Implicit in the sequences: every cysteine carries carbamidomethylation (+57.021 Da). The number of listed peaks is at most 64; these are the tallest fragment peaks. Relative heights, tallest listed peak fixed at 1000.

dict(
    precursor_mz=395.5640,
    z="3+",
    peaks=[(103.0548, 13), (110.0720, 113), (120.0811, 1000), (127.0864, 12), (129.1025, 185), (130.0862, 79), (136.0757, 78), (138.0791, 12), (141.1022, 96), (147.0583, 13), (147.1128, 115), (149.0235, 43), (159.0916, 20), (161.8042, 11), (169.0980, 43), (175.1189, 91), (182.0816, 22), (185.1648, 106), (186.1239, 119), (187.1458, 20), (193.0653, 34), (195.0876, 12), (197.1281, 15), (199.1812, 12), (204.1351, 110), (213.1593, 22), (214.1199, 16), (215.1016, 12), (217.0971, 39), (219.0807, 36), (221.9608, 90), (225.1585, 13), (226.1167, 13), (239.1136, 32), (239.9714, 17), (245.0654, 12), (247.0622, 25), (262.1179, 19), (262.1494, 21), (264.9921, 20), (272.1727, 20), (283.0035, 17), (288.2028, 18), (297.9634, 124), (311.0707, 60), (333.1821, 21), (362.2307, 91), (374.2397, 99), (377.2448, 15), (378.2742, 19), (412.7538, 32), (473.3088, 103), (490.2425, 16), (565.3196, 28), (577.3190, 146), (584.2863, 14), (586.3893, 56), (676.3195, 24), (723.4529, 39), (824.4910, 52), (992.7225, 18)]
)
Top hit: FNVTHLVGLGK, secure
Precursor error: -1.0 ppm | Share of listed intensity explained: 63% | Cleavages seen: 8 of 10 | Taxon: Trypanosoma brucei | Residues the ladder does not order: F1-N2, G8-L9
Fragment assignments:
Imm-H	110.0720
Imm-F	120.0811
y1-H2O	129.1025
y1-NH3	130.0862
y1	147.1128
int(LV-CO)	185.1648
y2-H2O	186.1239
y2	204.1351
int(LV)	213.1593
int(NV)	214.1199
int(TH)	239.1136
b2	262.1179
y7^2	362.2307
y4	374.2397
y8^2	412.7538
y5	473.3088
y6	586.3893
y7	723.4529
y8	824.4910

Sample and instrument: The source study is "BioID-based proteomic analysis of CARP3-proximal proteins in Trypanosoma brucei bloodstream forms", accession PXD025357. Organism(s): Trypanosoma brucei. BioID streptavidin enrichment; short SDS-PAGE single band, reduction, alkylation, in-gel trypsin digest; nanoLC C18 108 min gradient on Q Exactive, positive mode, top-12 data-dependent HCD. Sample conditions: material: cells; time: bloodstream form. Digestion enzyme: trypsin. The instrument was Q Exactive. Charge deconvolution was applied to those fragments whose charge was readable.